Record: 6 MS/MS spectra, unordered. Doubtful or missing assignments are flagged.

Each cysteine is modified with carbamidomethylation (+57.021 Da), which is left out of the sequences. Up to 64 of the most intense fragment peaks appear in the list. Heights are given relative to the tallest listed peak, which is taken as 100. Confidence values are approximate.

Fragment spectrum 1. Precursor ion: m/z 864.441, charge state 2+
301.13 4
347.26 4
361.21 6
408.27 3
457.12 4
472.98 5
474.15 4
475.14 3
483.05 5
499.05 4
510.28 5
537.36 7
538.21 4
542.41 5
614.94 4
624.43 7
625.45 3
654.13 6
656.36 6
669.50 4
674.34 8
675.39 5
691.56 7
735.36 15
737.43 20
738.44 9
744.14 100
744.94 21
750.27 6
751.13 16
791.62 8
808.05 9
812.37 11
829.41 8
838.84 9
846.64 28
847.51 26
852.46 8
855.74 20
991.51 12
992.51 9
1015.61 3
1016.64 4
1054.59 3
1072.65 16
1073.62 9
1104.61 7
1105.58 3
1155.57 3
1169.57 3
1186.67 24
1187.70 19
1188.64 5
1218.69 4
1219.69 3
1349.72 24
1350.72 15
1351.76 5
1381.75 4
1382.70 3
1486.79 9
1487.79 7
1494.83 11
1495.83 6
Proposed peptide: LKHYNGYDINYISK
How sure: 0.99
Fragment ions: y3 (347.26); y4 (510.28); b4 (542.41); y5 (624.43); y5 isotope (625.45); b5 (656.36); y6 (737.43); y6 isotope (738.44); y12^2 (744.14); b13^2 (791.62); y13^2 (808.05); y7 (852.46); prec-H2O^2 (855.74); b8 (991.51); b8 isotope (992.51); y8 (1015.61); y9-H2O (1054.59); y9 (1072.65); y9 isotope (1073.62); b9 (1104.61); b9 isotope (1105.58); y10-NH3 (1169.57); y10 (1186.67); y10 isotope (1187.70); b10 (1218.69); b10 isotope (1219.69); y11 (1349.72); y11 isotope (1350.72); b11 (1381.75); b11 isotope (1382.70); y12 (1486.79); y12 isotope (1487.79); b12 (1494.83); b12 isotope (1495.83)

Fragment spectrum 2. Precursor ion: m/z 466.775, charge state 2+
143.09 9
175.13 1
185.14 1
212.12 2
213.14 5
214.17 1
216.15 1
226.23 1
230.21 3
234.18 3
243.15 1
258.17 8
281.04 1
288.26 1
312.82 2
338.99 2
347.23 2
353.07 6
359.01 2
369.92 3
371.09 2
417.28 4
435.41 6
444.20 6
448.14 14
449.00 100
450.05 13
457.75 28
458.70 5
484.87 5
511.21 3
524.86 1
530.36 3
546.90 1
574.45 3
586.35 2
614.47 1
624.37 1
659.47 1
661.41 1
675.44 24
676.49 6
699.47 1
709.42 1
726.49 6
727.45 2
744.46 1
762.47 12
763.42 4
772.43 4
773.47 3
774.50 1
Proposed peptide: QELSKLSK
How sure: 0.55
Fragment ions: a2 (230.21); y2 (234.18); b2 (258.17); y3 (347.23); prec-H2O^2 (457.75); b5 (586.35); y6 (675.44); y6 isotope (676.49)

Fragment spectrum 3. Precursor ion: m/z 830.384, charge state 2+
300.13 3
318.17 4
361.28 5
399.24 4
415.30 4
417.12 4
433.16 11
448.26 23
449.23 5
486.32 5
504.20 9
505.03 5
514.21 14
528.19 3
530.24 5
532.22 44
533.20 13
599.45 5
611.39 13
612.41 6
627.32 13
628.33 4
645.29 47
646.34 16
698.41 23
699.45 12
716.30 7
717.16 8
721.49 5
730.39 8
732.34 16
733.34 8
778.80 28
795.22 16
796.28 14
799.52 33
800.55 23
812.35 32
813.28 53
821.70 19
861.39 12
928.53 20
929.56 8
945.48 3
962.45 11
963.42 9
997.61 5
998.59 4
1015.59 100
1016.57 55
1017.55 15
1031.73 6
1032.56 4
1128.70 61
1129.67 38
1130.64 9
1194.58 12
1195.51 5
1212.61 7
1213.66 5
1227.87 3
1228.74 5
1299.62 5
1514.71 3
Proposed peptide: DSDDVISETSYSTLK
How sure: 0.99
Fragment ions: b3-H2O (300.13); b3 (318.17); y3 (361.28); b4-H2O (415.30); b4 (433.16); y4 (448.26); y4 isotope (449.23); a5 (504.20); b5-H2O (514.21); b5 (532.22); b5 isotope (533.20); y5 (611.39); y5 isotope (612.41); b6-H2O (627.32); b6 (645.29); b6 isotope (646.34); y6 (698.41); y6 isotope (699.45); b7 (732.34); b7 isotope (733.34); y7 (799.52); prec-H2O^2 (821.70); b8 (861.39); y8 (928.53); y8 isotope (929.56); b9 (962.45); y9-H2O (997.61); y9 (1015.59); y9 isotope (1016.57); y10 (1128.70); y10 isotope (1129.67); b11-H2O (1194.58); b11 (1212.61); b11 isotope (1213.66); b12 (1299.62)

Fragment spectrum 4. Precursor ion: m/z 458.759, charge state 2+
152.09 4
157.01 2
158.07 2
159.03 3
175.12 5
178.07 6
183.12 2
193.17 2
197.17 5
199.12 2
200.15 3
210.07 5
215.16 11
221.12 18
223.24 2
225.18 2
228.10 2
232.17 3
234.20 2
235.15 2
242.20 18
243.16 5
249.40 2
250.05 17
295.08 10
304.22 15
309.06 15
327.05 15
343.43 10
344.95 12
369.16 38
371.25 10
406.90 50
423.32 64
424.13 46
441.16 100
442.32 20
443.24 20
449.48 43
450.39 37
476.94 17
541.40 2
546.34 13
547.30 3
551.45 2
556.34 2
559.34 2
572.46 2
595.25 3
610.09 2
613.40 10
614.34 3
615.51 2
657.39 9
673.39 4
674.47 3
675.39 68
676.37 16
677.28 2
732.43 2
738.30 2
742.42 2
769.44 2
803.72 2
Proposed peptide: LKEIEER
How sure: 0.65
Fragment ions: y1-NH3 (158.07); y1 (175.12); b2-NH3 (225.18); b2 (242.20); y2 (304.22); b3 (371.25); prec-H2O^2 (449.48); y4 (546.34); y4 isotope (547.30); b5 (613.40); b5 isotope (614.34); y5-H2O (657.39); y5 (675.39); y5 isotope (676.37); b6 (742.42)

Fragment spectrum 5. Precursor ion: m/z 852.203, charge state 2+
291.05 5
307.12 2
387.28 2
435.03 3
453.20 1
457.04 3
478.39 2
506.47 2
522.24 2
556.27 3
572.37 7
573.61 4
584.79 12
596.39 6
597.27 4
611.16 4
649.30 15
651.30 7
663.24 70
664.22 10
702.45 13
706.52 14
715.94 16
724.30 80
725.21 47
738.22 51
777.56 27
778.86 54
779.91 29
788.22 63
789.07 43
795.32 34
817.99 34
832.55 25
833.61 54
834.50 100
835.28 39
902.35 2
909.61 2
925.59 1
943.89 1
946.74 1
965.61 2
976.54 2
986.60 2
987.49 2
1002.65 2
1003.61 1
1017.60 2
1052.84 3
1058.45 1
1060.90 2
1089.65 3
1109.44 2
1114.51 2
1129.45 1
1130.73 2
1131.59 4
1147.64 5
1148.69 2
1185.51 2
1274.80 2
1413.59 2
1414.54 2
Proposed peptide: no peptide assigned

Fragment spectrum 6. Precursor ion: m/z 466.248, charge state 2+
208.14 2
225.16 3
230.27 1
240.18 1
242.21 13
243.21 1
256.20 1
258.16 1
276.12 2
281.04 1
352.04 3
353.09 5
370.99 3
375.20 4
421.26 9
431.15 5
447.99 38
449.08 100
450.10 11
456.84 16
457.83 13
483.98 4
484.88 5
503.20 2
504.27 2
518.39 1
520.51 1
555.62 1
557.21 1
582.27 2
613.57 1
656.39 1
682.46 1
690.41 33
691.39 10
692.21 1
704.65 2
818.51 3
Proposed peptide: LQWEVEK
How sure: 0.90
Fragment ions: b2-NH3 (225.16); b2 (242.21); y3 (375.20); y4 (504.27); b5 (656.39); y5 (690.41); y5 isotope (691.39); y6 (818.51)

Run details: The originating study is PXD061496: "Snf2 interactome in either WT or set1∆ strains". Source organism: Saccharomyces cerevisiae. The study asks whether the histone H3K4 methyltransferase complex SET1C/COMPASS interacts with and methylates the SWI/SNF remodeler subunit Snf2 in vivo. GFP-tagged Snf2 was affinity-purified with GFP nanobodies from wild-type and set1 deletion yeast strains (three biological replicates each, plus untagged controls), and co-purifying proteins and modifications were identified by LC-MS/MS. enzyme=trypsin. Recorded on Orbitrap Fusion. Fragment masses are of low resolution, good to about 0.5 m/z.